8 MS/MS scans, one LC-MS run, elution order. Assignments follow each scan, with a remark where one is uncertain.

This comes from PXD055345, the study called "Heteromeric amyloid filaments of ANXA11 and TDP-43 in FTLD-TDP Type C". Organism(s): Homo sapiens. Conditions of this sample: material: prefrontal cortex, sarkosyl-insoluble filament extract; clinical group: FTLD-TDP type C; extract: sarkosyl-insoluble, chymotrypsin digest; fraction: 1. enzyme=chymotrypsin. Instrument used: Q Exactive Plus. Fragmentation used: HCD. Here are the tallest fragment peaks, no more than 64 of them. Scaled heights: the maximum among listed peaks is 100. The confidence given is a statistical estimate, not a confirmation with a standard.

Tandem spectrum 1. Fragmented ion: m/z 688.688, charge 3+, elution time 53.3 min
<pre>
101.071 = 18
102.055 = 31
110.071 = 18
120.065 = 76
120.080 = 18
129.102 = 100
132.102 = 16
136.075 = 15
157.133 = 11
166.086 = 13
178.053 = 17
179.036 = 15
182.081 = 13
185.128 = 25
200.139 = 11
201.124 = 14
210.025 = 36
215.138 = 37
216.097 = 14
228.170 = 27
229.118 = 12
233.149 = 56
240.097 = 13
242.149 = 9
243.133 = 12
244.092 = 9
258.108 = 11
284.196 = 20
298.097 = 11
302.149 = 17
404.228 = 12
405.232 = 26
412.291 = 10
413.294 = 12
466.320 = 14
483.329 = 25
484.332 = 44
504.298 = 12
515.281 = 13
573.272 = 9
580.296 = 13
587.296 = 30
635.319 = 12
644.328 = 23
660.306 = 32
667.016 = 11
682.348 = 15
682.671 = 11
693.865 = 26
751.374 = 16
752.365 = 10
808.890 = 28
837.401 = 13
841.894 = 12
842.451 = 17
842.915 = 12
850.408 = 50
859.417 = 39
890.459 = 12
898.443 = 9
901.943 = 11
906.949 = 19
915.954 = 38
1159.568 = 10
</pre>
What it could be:
1. KKLASQADSTEQVDDTILT picked at isotope +1 (very strong)
Annotation:
imm. Q 101.071
y1-H2O 102.055
y1 120.065
b2^2+ 129.102
internal-LA-CO 157.133
internal-LA 185.128
y2-H2O 215.138
internal-SQ 216.097
y2 233.149
internal-EQ-H2O 240.097
internal-EQ 258.108
b11^2+ 580.296
b12-H2O^2+ 635.319
b12^2+ 644.328
parent-H2O^3+ 682.348
parent-NH3^3+ 682.671
b13^2+ 693.865
b14^2+ 751.374
b15^2+ 808.890
b16-H2O^2+ 850.408
b16^2+ 859.417
b17-H2O^2+ 906.949
b17^2+ 915.954

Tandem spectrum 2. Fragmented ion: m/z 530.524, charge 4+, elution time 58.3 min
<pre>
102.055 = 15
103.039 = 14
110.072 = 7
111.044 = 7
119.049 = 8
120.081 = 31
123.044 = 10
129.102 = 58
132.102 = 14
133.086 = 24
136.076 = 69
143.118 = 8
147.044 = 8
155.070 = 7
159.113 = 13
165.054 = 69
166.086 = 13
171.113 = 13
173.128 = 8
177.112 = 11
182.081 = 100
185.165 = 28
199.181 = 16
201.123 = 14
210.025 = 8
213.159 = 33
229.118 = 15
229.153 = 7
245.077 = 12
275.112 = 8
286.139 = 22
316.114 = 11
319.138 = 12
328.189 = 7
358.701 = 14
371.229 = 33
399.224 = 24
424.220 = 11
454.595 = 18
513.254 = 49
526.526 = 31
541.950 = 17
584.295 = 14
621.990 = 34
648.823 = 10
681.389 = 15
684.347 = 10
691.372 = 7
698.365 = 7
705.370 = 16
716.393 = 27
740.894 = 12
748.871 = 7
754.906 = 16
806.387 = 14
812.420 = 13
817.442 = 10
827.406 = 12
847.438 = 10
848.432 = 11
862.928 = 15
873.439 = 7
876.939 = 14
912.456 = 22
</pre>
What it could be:
1. KGPAPRETKDTDIVDEAIY picked at isotope +1 (strong)
Annotation:
imm. E 102.055
b3-H2O^2+ 133.086
imm. Y 136.076
y1 182.081
internal-DEA 316.114
b15^3+ 541.950
b12^2+ 648.823
b13^2+ 705.370
b14^2+ 754.906
b15^2+ 812.420
b16^2+ 876.939
b17^2+ 912.456

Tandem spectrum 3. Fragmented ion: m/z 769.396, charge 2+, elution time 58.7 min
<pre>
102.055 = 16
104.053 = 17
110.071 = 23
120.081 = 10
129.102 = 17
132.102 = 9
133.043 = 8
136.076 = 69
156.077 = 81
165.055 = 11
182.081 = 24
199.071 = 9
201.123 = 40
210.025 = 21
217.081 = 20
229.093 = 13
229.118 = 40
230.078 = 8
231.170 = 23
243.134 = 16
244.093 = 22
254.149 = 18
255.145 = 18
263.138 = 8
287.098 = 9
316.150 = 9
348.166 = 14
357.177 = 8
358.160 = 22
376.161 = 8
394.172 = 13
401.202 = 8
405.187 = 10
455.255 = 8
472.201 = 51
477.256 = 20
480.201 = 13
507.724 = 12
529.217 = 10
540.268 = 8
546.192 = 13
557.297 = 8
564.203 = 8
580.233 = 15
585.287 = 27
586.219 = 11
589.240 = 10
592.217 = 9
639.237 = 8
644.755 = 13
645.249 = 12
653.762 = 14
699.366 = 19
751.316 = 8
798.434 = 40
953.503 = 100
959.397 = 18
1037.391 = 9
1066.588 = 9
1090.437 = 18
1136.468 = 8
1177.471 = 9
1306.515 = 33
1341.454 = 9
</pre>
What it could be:
1. DLENLPASKDSIVH (very strong)
Annotation:
imm. E 102.055
imm. H 110.071
y1 156.077
a2 201.123
b2 229.118
y2 255.145
internal-DSI 316.150
internal-LEN 357.177
b3 358.160
b4 472.201
y9^2+ 477.256
b5 585.287
y9 953.503
y10 1066.588

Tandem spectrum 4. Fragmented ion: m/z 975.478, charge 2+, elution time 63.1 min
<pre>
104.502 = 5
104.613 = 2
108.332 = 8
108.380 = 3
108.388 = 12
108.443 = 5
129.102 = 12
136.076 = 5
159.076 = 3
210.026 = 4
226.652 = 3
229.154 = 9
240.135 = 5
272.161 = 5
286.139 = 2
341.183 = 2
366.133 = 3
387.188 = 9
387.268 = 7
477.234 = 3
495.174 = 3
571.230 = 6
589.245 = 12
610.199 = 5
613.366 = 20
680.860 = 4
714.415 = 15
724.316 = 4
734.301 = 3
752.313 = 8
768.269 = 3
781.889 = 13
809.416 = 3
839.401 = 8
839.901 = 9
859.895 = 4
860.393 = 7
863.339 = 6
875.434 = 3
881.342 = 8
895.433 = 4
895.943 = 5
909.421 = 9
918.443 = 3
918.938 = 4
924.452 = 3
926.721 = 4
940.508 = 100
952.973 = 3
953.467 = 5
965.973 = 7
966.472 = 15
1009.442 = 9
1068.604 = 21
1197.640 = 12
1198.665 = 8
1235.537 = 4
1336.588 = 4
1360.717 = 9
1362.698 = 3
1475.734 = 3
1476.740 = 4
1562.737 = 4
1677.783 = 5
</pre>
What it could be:
1. TGIDSDYEKPETPERVL picked at isotope +1 (very strong)
Annotation:
imm. Y 136.076
b2 159.076
b3 272.161
internal-GID 286.139
b4 387.188
y3 387.268
internal-SDYE 495.174
b6-H2O 571.230
b6 589.245
y5 613.366
y11^2+ 680.860
y6 714.415
a7 724.316
b7-H2O 734.301
b7 752.313
y13^2+ 781.889
y14^2+ 839.401
y14^2+ 13C 839.901
b15^2+ 859.895
b15^2+ 13C 860.393
b8-H2O 863.339
b8 881.342
y15^2+ 895.943
b16^2+ 909.421
y16^2+ 924.452
y8 940.508
parent-H2O^2+ 965.973
parent-NH3^2+ 966.472
b9 1009.442
y9 1068.604
y10 1197.640
b11 1235.537
b12 1336.588
y11 1360.717
y12 1475.734
y12 13C 1476.740
y14 1677.783

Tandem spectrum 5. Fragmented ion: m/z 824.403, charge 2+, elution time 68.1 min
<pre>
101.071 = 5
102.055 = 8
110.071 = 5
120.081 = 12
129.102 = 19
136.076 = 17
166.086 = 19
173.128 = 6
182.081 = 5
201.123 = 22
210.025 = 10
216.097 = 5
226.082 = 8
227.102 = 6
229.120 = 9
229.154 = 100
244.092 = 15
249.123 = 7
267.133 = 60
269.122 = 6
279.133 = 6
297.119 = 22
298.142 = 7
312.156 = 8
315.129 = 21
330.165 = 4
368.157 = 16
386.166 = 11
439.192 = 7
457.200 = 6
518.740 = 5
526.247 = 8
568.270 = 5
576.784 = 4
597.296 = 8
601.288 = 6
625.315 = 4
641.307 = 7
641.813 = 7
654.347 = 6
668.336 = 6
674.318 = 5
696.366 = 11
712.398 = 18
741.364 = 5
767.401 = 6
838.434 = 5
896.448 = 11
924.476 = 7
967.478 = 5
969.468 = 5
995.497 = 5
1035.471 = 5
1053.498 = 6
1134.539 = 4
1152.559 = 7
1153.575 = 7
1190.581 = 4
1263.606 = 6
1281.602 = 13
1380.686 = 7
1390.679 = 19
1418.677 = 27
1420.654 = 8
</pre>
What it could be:
1. ENAAAGNKPEAVEVTF picked at isotope +1 (very strong)
Annotation:
a1 102.055
imm. F 120.081
y1 166.086
internal-VT-CO 173.128
internal-VT 201.123
a2 216.097
b2-H2O 226.082
internal-PE 227.102
internal-VE 229.120
b2 244.092
y2-H2O 249.123
y2 267.133
b3-H2O 297.119
internal-EVT-H2O 312.156
b3 315.129
internal-EVT 330.165
b4-H2O 368.157
b4 386.166
b5-H2O 439.192
b5 457.200
b11-NH3^2+ 518.740
internal-PEAVE 526.247
b12-NH3^2+ 568.270
b12^2+ 576.784
internal-PEAVEV 625.315
b13^2+ 641.307
b13^2+ 13C 641.813
b15^2+ 741.364
b11 1053.498
b12 1152.559
b13 1281.602

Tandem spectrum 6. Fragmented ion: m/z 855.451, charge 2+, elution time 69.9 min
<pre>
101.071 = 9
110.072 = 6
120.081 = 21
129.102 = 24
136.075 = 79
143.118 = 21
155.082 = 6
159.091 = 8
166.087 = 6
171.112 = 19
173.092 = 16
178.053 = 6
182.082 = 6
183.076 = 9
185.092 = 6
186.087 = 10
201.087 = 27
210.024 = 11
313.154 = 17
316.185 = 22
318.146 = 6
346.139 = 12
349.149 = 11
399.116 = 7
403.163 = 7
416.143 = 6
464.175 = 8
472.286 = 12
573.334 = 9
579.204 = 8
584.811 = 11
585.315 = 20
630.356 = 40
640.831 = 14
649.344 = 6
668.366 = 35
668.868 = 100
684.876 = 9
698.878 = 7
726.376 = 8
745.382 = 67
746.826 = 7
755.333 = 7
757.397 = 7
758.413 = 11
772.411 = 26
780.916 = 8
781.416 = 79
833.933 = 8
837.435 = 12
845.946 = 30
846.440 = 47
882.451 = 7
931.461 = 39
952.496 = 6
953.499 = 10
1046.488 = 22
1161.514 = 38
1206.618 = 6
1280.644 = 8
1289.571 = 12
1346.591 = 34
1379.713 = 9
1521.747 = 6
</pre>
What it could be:
1. AVSDLNRAGQRQ(deam)VFF picked at isotope +1 (weak)
2. AVSDLN(deam)RAGQRQVFF picked at isotope +1 (very weak)
3. AVSDLNRAGQRQVFF picked at isotope +2 (very weak)
Annotation (best match):
imm. Q 101.071
imm. F 120.081
a2 143.118
y1 166.087
b2 171.112
y2 313.154
b11^2+ 584.811
b11^2+ 13C 585.315
b12-NH3^2+ 640.831
b12^2+ 649.344
y11^2+ 668.868
b13^2+ 698.878
y12^2+ 726.376
b14^2+ 772.411
parent-H2O^2+ 845.946
parent-NH3^2+ 846.440
y7 882.451
y8 953.499
y10-NH3 1206.618
b12-NH3 1280.644
b13-NH3 1379.713
y13-NH3 1521.747

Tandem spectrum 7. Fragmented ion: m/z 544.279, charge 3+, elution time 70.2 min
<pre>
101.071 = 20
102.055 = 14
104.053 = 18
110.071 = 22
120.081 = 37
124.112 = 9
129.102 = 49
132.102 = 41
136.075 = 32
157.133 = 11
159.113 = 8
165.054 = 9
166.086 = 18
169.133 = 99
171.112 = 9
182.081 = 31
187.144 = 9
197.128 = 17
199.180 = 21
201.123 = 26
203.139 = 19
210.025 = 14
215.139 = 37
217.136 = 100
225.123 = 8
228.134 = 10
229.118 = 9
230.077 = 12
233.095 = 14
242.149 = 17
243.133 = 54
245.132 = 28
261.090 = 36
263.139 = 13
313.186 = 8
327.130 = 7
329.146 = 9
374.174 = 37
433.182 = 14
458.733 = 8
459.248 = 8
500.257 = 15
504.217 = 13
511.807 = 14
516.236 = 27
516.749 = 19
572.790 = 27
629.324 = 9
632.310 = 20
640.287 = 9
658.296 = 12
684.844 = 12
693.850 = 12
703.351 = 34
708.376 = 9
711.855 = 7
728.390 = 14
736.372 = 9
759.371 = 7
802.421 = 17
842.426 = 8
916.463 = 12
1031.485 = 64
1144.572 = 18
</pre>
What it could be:
1. IMELIN(deam)NVAKAHGGY (very strong)
Annotation:
imm. E 102.055
imm. M 104.053
imm. H 110.071
imm. Y 136.075
y1 182.081
a2 217.136
b2 245.132
internal-N(deam)NV 329.146
b3 374.174
y4 433.182
y9^2+ 458.733
y5 504.217
y11^2+ 572.790
y12^2+ 629.324
y6 632.310
y13-H2O^2+ 684.844
y13^2+ 693.850
y7 703.351
y14^2+ 759.371
y8 802.421
y9 916.463
y10 1031.485
y11 1144.572

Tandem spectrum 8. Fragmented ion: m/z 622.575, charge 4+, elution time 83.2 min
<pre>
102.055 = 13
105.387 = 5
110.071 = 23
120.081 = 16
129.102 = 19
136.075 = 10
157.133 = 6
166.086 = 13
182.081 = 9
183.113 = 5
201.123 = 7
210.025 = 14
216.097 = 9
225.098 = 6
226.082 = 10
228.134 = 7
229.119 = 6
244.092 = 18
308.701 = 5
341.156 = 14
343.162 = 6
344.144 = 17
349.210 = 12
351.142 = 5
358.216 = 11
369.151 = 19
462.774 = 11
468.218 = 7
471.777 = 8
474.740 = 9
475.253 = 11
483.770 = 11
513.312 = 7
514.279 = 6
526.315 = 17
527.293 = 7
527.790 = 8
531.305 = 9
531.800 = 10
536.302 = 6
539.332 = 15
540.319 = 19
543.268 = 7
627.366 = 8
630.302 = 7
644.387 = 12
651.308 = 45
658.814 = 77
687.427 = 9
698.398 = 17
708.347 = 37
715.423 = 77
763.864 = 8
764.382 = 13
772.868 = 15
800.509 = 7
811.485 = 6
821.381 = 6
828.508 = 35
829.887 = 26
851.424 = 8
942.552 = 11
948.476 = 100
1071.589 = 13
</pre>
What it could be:
1. QFRVIAINEVGSSHPSLPSERY picked at isotope +1 (very strong)
Annotation:
imm. E 102.055
imm. H 110.071
imm. F 120.081
imm. Y 136.075
y1 182.081
internal-SL-H2O 183.113
internal-SL 201.123
internal-NE-CO 216.097
internal-SH 225.098
internal-NE-H2O 226.082
internal-IN 228.134
internal-EV 229.119
internal-NE 244.092
internal-NEV 343.162
b6-H2O^2+ 349.210
b6^2+ 358.216
internal-GSSH 369.151
b8-H2O^2+ 462.774
b8^2+ 471.777
y8^2+ 474.740
b4-NH3 514.279
b9-H2O^2+ 527.293
b9-NH3^2+ 527.790
b4 531.305
b9^2+ 536.302
y9^2+ 543.268
b5-NH3 627.366
y11^2+ 630.302
b5 644.387
y5 651.308
y12^2+ 658.814
a6 687.427
b6-NH3 698.398
y13^2+ 708.347
b6 715.423
y14-H2O^2+ 763.864
y6 764.382
y14^2+ 772.868
a7 800.509
b7-NH3 811.485
y15-NH3^2+ 821.381
b7 828.508
y15^2+ 829.887
y7 851.424
b8 942.552
y8 948.476
b9 1071.589